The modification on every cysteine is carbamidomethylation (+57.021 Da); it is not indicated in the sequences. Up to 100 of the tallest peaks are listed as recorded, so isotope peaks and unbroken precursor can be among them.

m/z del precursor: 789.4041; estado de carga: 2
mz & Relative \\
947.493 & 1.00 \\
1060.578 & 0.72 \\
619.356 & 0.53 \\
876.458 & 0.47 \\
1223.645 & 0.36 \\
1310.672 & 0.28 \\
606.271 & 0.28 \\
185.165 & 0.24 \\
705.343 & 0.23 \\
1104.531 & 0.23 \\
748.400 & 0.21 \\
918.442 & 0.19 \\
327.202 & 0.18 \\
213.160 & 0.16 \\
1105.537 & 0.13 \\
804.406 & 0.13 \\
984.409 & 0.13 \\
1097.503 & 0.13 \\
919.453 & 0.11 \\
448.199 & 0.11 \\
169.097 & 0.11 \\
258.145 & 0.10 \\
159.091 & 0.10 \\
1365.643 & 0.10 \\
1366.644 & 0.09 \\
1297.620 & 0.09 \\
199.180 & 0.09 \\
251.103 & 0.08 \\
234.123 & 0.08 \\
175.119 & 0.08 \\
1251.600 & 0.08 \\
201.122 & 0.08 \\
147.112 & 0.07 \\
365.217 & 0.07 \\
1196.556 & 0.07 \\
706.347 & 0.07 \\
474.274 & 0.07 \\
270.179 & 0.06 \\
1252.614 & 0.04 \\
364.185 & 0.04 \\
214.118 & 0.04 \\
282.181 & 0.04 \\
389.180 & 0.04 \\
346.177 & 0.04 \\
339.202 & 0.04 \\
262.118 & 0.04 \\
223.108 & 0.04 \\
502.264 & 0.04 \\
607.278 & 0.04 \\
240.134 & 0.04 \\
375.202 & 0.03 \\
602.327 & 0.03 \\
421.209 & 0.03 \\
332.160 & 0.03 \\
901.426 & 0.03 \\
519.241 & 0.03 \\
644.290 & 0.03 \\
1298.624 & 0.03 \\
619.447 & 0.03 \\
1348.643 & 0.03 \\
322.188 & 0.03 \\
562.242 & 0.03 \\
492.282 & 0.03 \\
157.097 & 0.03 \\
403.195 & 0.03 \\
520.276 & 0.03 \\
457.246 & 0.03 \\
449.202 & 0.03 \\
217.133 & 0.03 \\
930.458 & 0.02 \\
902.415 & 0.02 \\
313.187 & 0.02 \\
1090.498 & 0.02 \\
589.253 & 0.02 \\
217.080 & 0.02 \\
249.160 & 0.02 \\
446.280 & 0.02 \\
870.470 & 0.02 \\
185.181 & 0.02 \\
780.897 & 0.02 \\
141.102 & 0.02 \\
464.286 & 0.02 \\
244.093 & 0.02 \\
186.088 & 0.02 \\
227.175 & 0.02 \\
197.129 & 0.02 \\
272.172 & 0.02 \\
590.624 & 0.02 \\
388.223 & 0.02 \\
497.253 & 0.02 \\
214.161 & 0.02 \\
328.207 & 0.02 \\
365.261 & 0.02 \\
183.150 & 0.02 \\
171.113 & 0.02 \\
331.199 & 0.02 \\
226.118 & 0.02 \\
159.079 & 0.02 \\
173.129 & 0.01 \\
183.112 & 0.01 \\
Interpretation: IVNFWNVVSNEEK
How sure: firm, 99%
Mods: none
Molecular formula: C72H108N18O22
Theoretical neutral mass: 1576.7886 Da
Cleavages seen: 9 of 12
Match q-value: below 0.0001
Protein match: Transcriptional regulator (B9G79_04075, A0A1Z3N5W0)
Neutral mass: 1576.794 Da
Fragment matches: 147.112: y_1+, 519.241: y_4+, 606.271: y_5+, 705.343: y_6+, 804.406: y_7+, 918.442: y_8+, 1104.531: y_9+, 1251.600: y_10+, 1365.643: y_11+, 213.160: b_2+, 327.202: b_3+, 474.274: b_4+, 258.145: y_2-H2O+, 589.253: y_5-NH3+, 901.426: y_8-NH3+, 457.246: b_4-NH3+, 185.165: a_2+, 780.897: parent-NH3++, 313.187: int NVV, 448.199: int NFW, 562.242: int NFWN, 159.091: immonium W, 214.161: b_2+ M+1, 328.207: b_3+ M+1, 449.202: int NFW M+1, 607.278: y_5+ M+1, 706.347: y_6+ M+1, 919.453: y_8+ M+1, 1105.537: y_9+ M+1, 1252.614: y_10+ M+1, 1366.644: y_11+ M+1

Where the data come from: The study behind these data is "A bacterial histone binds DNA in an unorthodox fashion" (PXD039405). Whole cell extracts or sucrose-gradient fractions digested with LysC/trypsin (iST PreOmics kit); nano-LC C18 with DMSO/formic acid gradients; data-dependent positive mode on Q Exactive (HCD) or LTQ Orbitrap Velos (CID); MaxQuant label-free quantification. Experimental condition: organism: Bdellovibrio bacteriovorus; material: cells; extract: whole cell extract; method: Q Exactive, HCD, 120 min gradient. The protease here was trypsin. The method of fragmentation was HCD.